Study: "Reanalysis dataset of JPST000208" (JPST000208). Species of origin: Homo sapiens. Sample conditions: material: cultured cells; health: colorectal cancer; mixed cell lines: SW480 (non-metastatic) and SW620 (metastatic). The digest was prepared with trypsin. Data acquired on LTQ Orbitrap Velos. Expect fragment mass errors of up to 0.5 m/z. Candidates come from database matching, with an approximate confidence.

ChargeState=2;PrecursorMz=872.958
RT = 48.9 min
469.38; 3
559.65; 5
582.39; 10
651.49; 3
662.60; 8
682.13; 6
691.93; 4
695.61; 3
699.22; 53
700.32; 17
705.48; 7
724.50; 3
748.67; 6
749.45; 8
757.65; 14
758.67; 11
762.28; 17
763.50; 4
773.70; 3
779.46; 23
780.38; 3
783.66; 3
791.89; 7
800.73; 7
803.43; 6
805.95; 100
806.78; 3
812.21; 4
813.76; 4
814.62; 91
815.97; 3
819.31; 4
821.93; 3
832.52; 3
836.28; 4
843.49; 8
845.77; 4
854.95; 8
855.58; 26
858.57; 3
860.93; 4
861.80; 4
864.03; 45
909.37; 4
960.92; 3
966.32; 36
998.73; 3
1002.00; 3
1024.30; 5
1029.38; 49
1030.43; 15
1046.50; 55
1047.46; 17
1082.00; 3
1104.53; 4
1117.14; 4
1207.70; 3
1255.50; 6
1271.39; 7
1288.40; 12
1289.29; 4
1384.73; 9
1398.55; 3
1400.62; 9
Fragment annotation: 699.22 y7, 812.21 y8 +L, 909.37 y9 +P, 966.32 y10 +G, 1288.40 y13 +PPQ, 779.46 b7, 836.28 b8 +G, 1046.50 b10 +PL, 1400.62 b14, 757.65 b15(2+) +N, 814.62 b16(2+) +I, 682.13 y7-NH3, 762.28 b7-NH3, 819.31 b8-NH3, 1029.38 b10-NH3, 864.03 prec-H2O(2+), 700.32 y7 iso1, 780.38 b7 iso1, 1030.43 b10-NH3 iso1, 1047.46 b10 iso1, 1289.29 y13 iso1
Sequences that fit:
#1 QDRGPPQGPLPGAENIV | 99%
Modifications: none; Molecular formula: C75H121N23O25; Explained intensity: 60%; Cleavages seen: 8 of 16; Species: Homo sapiens; Measured neutral mass: 1743.901 Da; Stretches of unproven order: Q1-G4, P5-Q7, P11-E14